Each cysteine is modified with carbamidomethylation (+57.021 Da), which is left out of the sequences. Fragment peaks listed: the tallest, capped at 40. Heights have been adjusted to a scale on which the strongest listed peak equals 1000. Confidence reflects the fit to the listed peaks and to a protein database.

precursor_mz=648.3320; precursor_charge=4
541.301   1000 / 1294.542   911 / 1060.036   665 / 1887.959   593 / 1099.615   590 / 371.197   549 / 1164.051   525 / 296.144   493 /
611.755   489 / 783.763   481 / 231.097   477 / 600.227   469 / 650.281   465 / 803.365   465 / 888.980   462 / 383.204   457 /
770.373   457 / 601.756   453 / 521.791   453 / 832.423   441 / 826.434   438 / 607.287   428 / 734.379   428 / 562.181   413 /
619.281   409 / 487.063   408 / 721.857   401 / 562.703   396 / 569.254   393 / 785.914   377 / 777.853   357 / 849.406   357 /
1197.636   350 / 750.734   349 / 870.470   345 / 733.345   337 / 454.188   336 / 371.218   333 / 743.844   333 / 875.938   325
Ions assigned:
231.10	b2
371.20	y3
521.79	y9++
541.30	y5
569.25	b5-H2O
1060.04	y19++
1887.96	y17-NH3
Proposed sequence: TEIQDVELSELHPGPYLQGIHSK
Confidence: 0.60
Also possible: none in contention
Neutral mass: 2589.299 Da

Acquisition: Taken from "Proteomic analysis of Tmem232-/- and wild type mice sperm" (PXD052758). The sample under study is from Mus musculus. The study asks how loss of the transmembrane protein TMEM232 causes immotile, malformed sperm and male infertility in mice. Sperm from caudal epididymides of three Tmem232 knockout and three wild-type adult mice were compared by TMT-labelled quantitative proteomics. Sample conditions: material: sperm from caudal epididymis; time: 8 weeks old; multiplexed genotypes: Tmem232 knockout and wild type. Digest: trypsin. MS/MS acquired on timsTOF Pro. Where isotope peaks gave a fragment's charge, it was converted to its singly charged m/z.